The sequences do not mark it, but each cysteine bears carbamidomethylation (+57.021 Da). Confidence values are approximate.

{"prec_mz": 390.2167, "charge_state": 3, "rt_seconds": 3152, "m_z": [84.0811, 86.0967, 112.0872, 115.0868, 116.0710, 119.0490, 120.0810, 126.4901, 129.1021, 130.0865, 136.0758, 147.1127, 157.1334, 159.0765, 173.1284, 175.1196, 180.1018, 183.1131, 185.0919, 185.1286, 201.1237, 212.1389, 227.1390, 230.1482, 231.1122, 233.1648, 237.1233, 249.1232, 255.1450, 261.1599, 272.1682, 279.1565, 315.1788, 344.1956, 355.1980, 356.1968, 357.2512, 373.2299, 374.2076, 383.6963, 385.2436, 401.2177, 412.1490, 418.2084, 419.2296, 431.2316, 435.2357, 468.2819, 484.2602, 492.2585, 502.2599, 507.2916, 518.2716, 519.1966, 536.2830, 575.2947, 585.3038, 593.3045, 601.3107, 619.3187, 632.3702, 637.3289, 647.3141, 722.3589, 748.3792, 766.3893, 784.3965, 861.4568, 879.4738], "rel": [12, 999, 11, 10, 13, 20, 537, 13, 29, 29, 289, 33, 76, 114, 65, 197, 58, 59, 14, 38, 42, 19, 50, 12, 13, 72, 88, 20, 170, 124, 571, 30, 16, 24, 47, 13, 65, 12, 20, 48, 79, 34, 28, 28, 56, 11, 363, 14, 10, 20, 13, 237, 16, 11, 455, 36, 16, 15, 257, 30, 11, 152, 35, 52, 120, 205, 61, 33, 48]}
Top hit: ISALFTTYPR - high
Modifications: none; Monoisotopic mass: 1167.6288 Da; Mass error: -0.5 ppm; Bond coverage: 7 of 9; Species: Sordaria macrospora; Measured neutral mass: 1167.628 Da
Assigned peaks:
86.0967 → immonium L/I
112.0872 → immonium R-NH3
120.0810 → immonium F
136.0758 → immonium Y
157.1334 → int(AL-CO)
159.0765 → int(SA)
173.1284 → a2+
175.1196 → y1+
183.1131 → b2-H2O+
185.1286 → int(AL)
201.1237 → b2+
231.1122 → int(FT-H2O)
233.1648 → int(LF-CO)
249.1232 → int(FT)
255.1450 → y2-NH3+
261.1599 → int(LF)
272.1682 → y2+
357.2512 → a4+
383.6963 → y6-H2O++
385.2436 → b4+
418.2084 → y3-NH3+
419.2296 → int(SALF)
435.2357 → y3+
518.2716 → y4-H2O+
536.2830 → y4+
619.3187 → y5-H2O+
637.3289 → y5+
766.3893 → y6-H2O+
784.3965 → y6+

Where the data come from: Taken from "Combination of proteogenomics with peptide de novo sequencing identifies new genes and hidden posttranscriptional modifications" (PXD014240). This one is from Sordaria macrospora. Conditions of this sample: strain: R19027 (wild type); genotype: wild type; genome: PRJNA391581; material: mycelium; time: 7 days; medium: BMM liquid medium; method: trypsin digestion, pH 8. Proteins were subjected to digestion with trypsin.